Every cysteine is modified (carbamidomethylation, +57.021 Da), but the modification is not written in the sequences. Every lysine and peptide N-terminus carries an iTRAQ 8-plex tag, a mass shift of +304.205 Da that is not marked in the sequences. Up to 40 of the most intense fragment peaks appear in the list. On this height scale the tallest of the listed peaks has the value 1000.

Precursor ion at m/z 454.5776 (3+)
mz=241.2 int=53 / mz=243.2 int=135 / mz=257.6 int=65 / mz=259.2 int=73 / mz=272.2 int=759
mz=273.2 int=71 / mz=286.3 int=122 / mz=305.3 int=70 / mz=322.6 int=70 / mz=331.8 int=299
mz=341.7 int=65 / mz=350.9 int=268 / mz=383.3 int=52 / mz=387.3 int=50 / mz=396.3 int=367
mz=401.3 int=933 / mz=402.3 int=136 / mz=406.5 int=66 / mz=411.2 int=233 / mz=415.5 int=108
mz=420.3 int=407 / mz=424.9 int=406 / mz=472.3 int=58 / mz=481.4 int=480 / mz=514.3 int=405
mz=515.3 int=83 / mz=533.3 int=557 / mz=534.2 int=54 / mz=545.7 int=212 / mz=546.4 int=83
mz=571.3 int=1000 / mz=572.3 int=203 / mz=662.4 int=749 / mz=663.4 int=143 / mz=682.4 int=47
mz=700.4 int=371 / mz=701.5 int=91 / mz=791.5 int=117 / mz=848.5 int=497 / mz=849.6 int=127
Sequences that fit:
1) DLEEGLEPR | secure, 99%
Modifications: only the fixed ones; Elemental formula: C51[13C]7H96N15[15N]O21; Theoretical neutral mass: 1360.7141 Da; Share of listed intensity explained: 91%; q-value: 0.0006; Protein match: Peroxisomal ATPase PEX6 (Pex6, P54777); Neutral mass: 1360.711 Da; Residues whose order the peaks leave open: P8-R9
Fragment ions: 272.2 y(2); 401.3 y(3); 514.3 y(4); 257.6 y(4)++; 571.3 y(5); 286.3 y(5)++; 700.4 y(6); 350.9 y(6)++; 415.5 y(7)++; 420.3 b(1); 533.3 b(2); 662.4 b(3); 331.8 b(3)++; 791.5 b(4); 396.3 b(4)++; 848.5 b(5); 424.9 b(5)++; 481.4 b(6)++; 545.7 b(7)++; 383.3 y(3)-H2O; 682.4 y(6)-H2O; 341.7 y(6)-H2O++; 387.3 b(4)-H2O++; 402.3 y(3) M+1; 515.3 y(4) M+1; 534.2 b(2) M+1; 572.3 y(5) M+1; 663.4 b(3) M+1; 701.5 y(6) M+1; 849.6 b(5) M+1

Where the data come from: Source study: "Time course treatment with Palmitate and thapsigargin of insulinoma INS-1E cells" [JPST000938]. organism=Rattus rattus. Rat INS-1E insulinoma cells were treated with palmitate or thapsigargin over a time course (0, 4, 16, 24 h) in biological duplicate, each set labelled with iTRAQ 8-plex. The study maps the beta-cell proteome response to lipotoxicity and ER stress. Recorded for this sample: material: INS-1E insulinoma cells; strain: INS-1E. Proteins were digested with trypsin. How were the spectra acquired? On LTQ Orbitrap Velos, using CID. Fragment m/z values are accurate only to about 0.5.